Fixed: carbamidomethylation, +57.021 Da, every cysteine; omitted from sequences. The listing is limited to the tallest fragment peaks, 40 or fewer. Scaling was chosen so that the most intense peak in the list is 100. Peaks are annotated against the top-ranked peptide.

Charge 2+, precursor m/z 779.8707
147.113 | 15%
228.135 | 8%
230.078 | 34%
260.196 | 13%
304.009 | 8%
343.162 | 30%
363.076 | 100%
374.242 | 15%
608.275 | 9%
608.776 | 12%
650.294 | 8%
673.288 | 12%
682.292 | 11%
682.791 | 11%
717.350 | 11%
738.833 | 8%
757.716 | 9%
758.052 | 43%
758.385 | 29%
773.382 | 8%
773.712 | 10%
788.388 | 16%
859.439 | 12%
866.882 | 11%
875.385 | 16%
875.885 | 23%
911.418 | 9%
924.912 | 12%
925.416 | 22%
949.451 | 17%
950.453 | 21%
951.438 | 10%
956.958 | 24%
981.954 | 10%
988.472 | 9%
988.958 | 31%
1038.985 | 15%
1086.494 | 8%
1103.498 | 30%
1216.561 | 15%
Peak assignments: 147.11 = y1 +K, 717.35 = y8, 788.39 = y9 +A, 859.44 = y10 +A, 988.47 = y11 +E, 1103.50 = y12 +D, 230.08 = b2 +DN, 343.16 = b3 +L
Sequence: DNLIDEAAANAGADAK (99%)
Formula: C63H103N19O27 | Matched intensity: 22% | Bonds covered: 8 of 15 | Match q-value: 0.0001 | Protein: Cyclic nucleotide-gated channel alpha-3 (cnga3b, A0A8M1RJV4) | Location: 640-655 | Neutral mass: 1557.727 Da | Order not fixed by the main ion series: D1-N2, A9-A15

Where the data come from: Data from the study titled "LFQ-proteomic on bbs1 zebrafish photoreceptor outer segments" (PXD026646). The sample was sourced from Danio rerio. Protease: trypsin. For these measurements the instrument was Q Exactive HF and fragmentation was done by HCD.